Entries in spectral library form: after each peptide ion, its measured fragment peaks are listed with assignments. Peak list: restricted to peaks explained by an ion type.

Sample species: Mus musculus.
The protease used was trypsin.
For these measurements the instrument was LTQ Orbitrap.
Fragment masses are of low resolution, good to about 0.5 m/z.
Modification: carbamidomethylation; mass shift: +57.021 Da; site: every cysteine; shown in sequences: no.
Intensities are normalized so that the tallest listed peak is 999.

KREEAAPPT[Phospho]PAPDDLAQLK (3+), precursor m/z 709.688
```text
450.56 (69) y8++
482.01 (422) b9-H3PO4++
534.45 (71) y10++
572.41 (80) y5
667.34 (82) b6-H2O or y18+++
677.31 (999) prec-H3PO4+++
685.46 (548) b6
686.37 (272) b6 iso1
722.13 (119) y13++
757.59 (69) y14++
857.34 (71) y16++
873.19 (78) y17-H3PO4++
899.39 (305) y8
900.54 (127) y8 iso1
1067.61 (267) y10
```
Assignment confidence: 99%